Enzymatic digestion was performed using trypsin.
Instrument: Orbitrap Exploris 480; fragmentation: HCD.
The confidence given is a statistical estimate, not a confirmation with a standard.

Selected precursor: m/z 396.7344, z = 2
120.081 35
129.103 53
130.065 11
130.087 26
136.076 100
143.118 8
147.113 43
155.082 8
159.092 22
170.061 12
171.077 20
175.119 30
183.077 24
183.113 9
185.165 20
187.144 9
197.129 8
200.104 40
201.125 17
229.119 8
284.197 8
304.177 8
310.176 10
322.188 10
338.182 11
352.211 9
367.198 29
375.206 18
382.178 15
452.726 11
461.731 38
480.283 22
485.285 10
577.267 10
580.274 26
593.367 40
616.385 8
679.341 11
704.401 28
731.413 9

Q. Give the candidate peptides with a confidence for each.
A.
1. AQILGYK 0.99

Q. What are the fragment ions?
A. 129.103: y1-H2O; 130.087: y1-NH3; 136.076: immonium Y; 147.113: y1; 183.077: b2-NH3; 200.104: b2; 284.197: internal ILG; 310.176: y2; 367.198: y3; 480.283: y4; 593.367: y5; 704.401: y6-NH3

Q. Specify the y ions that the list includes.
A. y1, y2, y3, y4 and y5.

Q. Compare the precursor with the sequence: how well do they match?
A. The error is +0.1 ppm relative to the theoretical m/z of 396.7343.

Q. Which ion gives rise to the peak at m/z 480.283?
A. The ion observed at m/z 480.283 is y4. It represents the last 4 residues (LGYK), charge 1+.